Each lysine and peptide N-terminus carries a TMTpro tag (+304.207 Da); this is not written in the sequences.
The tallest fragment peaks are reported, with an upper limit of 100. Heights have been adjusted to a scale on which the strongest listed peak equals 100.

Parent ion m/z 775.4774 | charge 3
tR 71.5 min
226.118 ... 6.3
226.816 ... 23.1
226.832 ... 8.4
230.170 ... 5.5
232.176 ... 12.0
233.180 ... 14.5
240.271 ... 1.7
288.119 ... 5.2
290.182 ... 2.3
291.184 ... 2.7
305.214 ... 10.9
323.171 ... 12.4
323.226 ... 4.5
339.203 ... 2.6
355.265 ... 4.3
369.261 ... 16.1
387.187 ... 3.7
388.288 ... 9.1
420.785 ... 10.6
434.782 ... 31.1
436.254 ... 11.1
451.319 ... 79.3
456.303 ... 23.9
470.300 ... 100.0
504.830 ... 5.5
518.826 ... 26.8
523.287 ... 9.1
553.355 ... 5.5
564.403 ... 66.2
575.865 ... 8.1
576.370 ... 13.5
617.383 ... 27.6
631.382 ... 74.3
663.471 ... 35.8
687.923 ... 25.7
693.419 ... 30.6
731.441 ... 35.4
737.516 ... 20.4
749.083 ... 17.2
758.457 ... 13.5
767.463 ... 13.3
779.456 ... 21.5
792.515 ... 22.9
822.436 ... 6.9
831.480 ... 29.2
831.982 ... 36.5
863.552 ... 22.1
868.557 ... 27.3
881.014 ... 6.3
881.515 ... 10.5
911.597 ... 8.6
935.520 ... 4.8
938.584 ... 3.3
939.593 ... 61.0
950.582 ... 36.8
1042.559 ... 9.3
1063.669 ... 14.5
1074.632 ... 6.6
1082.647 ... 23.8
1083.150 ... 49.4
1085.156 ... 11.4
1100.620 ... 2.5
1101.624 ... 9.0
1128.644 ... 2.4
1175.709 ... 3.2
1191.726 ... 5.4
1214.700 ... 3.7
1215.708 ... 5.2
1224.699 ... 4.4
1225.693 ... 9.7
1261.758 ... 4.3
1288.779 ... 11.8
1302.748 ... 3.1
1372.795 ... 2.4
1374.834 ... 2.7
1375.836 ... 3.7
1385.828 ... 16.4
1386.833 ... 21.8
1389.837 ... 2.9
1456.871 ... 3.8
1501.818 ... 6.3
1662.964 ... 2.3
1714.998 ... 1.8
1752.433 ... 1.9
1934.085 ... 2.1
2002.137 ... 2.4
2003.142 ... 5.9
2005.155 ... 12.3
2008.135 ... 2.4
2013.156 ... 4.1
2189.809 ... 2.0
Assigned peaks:
226.118,internal PQ
288.119,internal SAE
305.214,intact tag
323.171,internal PPQ
339.203,internal PQI
369.261,b(1)(2+)
387.187,internal SAEV
434.782,b(2)(2+)
436.254,internal PPQI
451.319,y(1)
470.300,b(3)(2+)
518.826,b(4)(2+)
523.287,internal PPQIS
564.403,y(2)
631.382,b(6)(2+)
663.471,y(3)
687.923,b(7)(2+)
693.419,y(10)(2+)
731.441,b(8)(2+)
737.516,b(1)
792.515,y(4)
831.480,b(10)(2+)
831.982,b(10)(2+) isotope
863.552,y(5)
868.557,b(2)
881.014,b(11)(2+)
881.515,b(11)(2+) isotope
911.597,a(3)
939.593,b(3)
950.582,y(6)
1063.669,y(7)
1191.726,y(8)
1261.758,b(6)
1288.779,y(9)
1374.834,b(7)
1375.836,b(7) isotope
1385.828,y(10)
1386.833,y(10) isotope
1456.871,y(11)
Proposed peptides:
  KMAPPQISAEVLK: 99%
PTMs: only the fixed ones
Intensity explained: 68%
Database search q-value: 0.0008
Observed mass: 2323.410 Da
Peptide ends: one end was not made by the enzyme
Order taken from the database: none

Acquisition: Digestion was done with trypsin. Analysis was carried out on Orbitrap Fusion Lumos.